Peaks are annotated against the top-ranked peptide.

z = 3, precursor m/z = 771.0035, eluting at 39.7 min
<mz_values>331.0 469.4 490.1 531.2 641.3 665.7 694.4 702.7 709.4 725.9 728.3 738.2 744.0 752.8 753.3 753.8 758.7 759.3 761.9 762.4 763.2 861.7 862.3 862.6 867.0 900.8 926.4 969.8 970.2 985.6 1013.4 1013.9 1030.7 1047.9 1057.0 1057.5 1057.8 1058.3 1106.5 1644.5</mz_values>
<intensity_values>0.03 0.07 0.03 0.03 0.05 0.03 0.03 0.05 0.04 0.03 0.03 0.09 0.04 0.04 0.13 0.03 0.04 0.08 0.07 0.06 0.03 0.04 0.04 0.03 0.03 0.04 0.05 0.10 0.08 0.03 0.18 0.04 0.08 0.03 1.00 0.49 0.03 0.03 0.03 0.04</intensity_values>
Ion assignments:
mz,ion
469.4,y4
985.6,y8
665.7,y11++
861.7,y14++
926.4,y15++
969.8,y16++
1013.4,y17++
1057.0,y18++
1106.5,y19++
738.2,y19+++
728.3,b13++
709.4,y6-H2O
1047.9,y18-H2O++
ID: VVSSSEDNYSEEEEEEPKPK
Certainty: 0.90
Other possibilities: none in contention
Modified residues: none | Calculated monoisotopic mass: 2310.0023 Da | Intensity explained: 50% | Backbone bonds with an ion: 10 of 19 | From protein: Glycosyltransferase 2-like domain-containing protein (AB1Y20_015540, A0AB34JXH2) | Observed mass: 2309.989 Da

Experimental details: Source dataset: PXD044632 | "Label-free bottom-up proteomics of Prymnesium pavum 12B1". Source organism: Prymnesium parvum. The sample: strain: 12B1; material: lyophilized cell pellet; extract: tryptic peptides (urea/SDS lysate). Digestion: trypsin. These are CID spectra acquired on Orbitrap Fusion. Expect fragment mass errors of up to 0.5 m/z.